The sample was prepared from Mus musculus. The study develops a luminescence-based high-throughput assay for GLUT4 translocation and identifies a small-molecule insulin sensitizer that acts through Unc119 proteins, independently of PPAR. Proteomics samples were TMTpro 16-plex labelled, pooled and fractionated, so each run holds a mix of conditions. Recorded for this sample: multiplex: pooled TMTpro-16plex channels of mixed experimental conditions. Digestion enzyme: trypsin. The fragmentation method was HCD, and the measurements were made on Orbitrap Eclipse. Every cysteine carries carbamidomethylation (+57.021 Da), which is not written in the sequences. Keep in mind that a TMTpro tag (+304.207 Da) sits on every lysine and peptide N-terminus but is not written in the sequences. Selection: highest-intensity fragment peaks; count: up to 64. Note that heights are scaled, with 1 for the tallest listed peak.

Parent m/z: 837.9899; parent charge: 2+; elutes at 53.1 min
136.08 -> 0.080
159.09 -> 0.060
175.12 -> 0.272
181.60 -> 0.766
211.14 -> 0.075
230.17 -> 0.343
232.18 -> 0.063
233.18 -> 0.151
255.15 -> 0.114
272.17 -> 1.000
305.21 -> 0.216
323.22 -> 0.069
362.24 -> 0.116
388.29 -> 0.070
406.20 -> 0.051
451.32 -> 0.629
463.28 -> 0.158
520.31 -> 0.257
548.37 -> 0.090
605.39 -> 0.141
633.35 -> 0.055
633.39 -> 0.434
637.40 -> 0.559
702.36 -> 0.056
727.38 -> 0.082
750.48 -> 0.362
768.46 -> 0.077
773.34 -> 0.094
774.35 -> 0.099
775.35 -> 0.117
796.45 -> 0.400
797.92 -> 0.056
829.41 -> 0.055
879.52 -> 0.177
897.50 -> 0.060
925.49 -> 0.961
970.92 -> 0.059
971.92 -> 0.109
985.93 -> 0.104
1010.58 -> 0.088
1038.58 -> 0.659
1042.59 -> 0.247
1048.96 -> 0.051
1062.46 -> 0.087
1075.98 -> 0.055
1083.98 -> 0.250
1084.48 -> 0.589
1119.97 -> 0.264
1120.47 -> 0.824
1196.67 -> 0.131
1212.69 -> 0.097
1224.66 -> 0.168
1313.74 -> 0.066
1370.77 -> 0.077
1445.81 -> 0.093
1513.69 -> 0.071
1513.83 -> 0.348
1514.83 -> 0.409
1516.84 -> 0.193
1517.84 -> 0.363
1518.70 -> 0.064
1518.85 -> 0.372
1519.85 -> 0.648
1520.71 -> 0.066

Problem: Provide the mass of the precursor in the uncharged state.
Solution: 1673.965 Da, which is the difference m/z − 1.00728 multiplied by 2.

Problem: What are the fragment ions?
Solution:
m/z 451.32: y1 +K
m/z 637.40: y2 +W
m/z 750.48: y3 +L
m/z 879.52: y4 +E
m/z 1042.59: y5 +Y
m/z 1212.69: y7 +GL
m/z 1313.74: y8 +T
m/z 362.24: b1 +G
m/z 463.28: b2 +T
m/z 520.31: b3 +G
m/z 633.39: b4 +L
m/z 796.45: b5 +Y
m/z 925.49: b6 +E
m/z 1038.58: b7 +L
m/z 1224.66: b8 +W
m/z 605.39: a4
m/z 768.46: a5
m/z 897.50: a6
m/z 1010.58: a7
m/z 1196.67: a8
m/z 406.20: LYE internal
m/z 136.08: imm. Y
m/z 159.09: imm. W
m/z 305.21: whole tag

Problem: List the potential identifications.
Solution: GTGLYELWK (near certain, 99%)

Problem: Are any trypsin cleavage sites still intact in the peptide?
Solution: No missed sites.